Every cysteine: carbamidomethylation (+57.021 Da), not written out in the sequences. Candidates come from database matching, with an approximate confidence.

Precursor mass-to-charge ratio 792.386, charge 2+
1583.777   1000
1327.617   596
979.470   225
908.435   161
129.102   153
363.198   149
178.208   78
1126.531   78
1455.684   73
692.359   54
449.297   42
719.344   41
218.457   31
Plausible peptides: {"KQSNFATDLTDTSR": 0.99}
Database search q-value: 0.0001
Measured neutral mass: 1582.757 Da
Order not shown by the fragments: S3-N4, T7-D8, L9-D11, T12-R14
Peak assignments: 1583.777 [prec+], 1327.617 [y12+], 979.470 [y9+], 908.435 [y8+], 363.198 [y3+], 1126.531 [y10+], 1455.684 [y13+], 692.359 [y6+], 719.344 [y13-H2O++]

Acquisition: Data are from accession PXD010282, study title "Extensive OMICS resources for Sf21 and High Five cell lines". The study's record names Spodoptera frugiperda and Trichoplusia ni. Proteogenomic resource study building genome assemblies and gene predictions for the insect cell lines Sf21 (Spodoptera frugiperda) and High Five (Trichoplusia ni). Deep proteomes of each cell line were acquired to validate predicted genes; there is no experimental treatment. Sample details: strain: High Five; material: cells; extract: tryptic peptides, high pH reversed-phase prefractionated; method: MaxQuant Andromeda peak list, HCD FTMS. The protease here was trypsin. Where isotope peaks gave a fragment's charge, it was converted to its singly charged m/z.